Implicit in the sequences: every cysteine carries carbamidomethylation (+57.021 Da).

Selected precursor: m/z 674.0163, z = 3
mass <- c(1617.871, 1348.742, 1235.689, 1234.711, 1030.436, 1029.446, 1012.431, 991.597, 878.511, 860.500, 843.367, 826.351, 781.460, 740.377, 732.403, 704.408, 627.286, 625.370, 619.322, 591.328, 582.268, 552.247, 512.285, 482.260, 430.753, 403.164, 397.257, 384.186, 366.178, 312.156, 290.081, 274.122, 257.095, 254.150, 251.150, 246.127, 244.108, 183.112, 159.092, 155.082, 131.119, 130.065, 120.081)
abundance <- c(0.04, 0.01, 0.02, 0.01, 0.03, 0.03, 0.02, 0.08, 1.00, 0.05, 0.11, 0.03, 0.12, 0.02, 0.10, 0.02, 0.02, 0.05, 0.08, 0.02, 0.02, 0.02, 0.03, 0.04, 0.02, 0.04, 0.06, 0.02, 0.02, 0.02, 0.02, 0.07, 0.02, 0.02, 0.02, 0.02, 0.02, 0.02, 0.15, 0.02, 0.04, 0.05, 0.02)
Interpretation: LCEPTANGWLPGVLDHLK
Assignment confidence: 0.99
Could also be: none in contention
Mods: only the fixed ones | Mass error: +1.1 ppm | Backbone bonds with an ion: 11 of 17 | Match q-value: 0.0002 | Precursor neutral mass: 2019.027 Da | Order not shown by the fragments: L1-C2, P4-A6, G12-V13, H16-K18
Matched peaks:
m/z 397.257: y3
m/z 512.285: y4
m/z 625.370: y5
m/z 781.460: y7
m/z 878.511: y8
m/z 991.597: y9
m/z 1234.711: y11
m/z 1348.742: y12
m/z 1617.871: y15
m/z 274.122: b2
m/z 403.164: b3
m/z 843.367: b8
m/z 1029.446: b9
m/z 860.500: y8-H2O
m/z 430.753: y8-H2O²⁺
m/z 826.351: b8-NH3
m/z 1012.431: b9-NH3
m/z 246.127: a2
m/z 155.082: int PG
m/z 244.108: int GW
m/z 251.150: int HL
m/z 254.150: int PGV
m/z 290.081: int CE
m/z 366.178: int LDH
m/z 384.186: int PTAN
m/z 482.260: int PGVLD
m/z 619.322: int PGVLDH
m/z 627.286: int PTANGW
m/z 159.092: immonium W

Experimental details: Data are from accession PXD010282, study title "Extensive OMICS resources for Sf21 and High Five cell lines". The study covers Spodoptera frugiperda and Trichoplusia ni. Recorded for this sample: strain: High Five; material: cells; extract: tryptic peptides, high pH reversed-phase prefractionated; method: MaxQuant Andromeda peak list, HCD FTMS. Protease: trypsin. Multiply charged fragments may be listed at their singly charged m/z, since the data were charge-deconvoluted.